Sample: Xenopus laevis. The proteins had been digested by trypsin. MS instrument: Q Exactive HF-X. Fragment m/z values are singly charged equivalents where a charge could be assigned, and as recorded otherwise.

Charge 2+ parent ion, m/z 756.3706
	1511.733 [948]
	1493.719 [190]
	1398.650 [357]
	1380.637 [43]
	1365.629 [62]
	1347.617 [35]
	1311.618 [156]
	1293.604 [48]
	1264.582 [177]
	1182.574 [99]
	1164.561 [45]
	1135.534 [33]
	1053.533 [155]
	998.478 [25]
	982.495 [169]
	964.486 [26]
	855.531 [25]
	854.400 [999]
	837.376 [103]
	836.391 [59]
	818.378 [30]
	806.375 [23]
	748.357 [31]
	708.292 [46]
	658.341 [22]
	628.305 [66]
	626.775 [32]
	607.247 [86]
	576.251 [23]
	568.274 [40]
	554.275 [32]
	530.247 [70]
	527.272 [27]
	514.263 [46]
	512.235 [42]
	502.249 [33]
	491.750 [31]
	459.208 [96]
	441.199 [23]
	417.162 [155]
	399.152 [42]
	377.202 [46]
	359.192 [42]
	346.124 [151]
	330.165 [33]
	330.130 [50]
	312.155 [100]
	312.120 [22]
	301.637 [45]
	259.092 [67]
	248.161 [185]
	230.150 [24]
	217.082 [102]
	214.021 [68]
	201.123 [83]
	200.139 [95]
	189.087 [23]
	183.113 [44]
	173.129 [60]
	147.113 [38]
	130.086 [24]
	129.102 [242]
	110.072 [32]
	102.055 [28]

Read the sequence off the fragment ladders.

In neutral form, the 2+ precursor at m/z 756.3706 has a mass of 1510.727 Da.

For the y series, read from the C-terminus and start from water plus a proton (19.018):
y1 147.113: +128.095 = K
y2 248.161: +101.048 = T
y3 377.202: +129.041 = E
y4 514.263: +137.061 = H
y5 628.305: +114.042 = N
y7 854.400: +226.095 = tentatively E + P, order unknown
y8 982.495: +128.095 = K
y9 1053.533: +71.038 = A
y10 1182.574: +129.041 = E
y11 1311.618: +129.044 = E
y12 1398.650: +87.032 = S
From the end of the y ladder to the whole peptide (MH+): 113.08 = L/I

b ladder as read from the N-terminus, with a proton (1.007) as the base:
b2 201.123: +200.116 = tentatively L/I + S, or T + V, order unknown
b3 330.165: +129.042 = E
b4 459.208: +129.043 = E
b5 530.247: +71.039 = A
b6 658.341: +128.094 = K
b? 998.478: +340.137 = an unresolved gap
b? 1135.534: +137.056 = H
b? 1264.582: +129.048 = E
b? 1365.629: +101.047 = T
End of the b ladder to MH+ - H2O: 128.09 = K

Putting the steps together: LSEEAK(226.095 Da)NHETK. This is not a full sequence. Mass does not tell L from I, so L stands for either.

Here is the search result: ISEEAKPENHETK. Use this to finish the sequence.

The gap of 226.095 is PE, calculated 226.095.
Peptide mass: 1510.726 Da (calculated).

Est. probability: 0.99
Explained peaks:
102.055: E immonium
110.072: H immonium
129.102: y(1)-H2O
130.086: y(1)-NH3
147.113: y(1)
173.129: a(2)
183.113: b(2)-H2O
189.087: int. SE-CO
200.139: int. AK
201.123: b(2)
217.082: int. SE
230.150: y(2)-H2O
248.161: y(2)
259.092: int. EE
312.120: int. EEA-H2O
312.155: b(3)-H2O
330.130: int. EEA
330.165: b(3)
346.124: int. SEE
359.192: y(3)-H2O
377.202: y(3)
417.162: int. SEEA
441.199: b(4)-H2O
459.208: b(4)
491.750: y(8)²⁺
502.249: a(5)
512.235: b(5)-H2O
514.263: y(4)
527.272: y(9)²⁺
530.247: b(5)
568.274: b(10)²⁺
607.247: int. PENHE
628.305: y(5)
658.341: b(6)
708.292: int. PENHET
836.391: y(7)-H2O
837.376: y(7)-NH3
854.400: y(7)
964.486: y(8)-H2O
982.495: y(8)
998.478: b(9)
1053.533: y(9)
1135.534: b(10)
1164.561: y(10)-H2O
1182.574: y(10)
1264.582: b(11)
1293.604: y(11)-H2O
1311.618: y(11)
1347.617: b(12)-H2O
1365.629: b(12)
1380.637: y(12)-H2O
1398.650: y(12)
1511.733: prec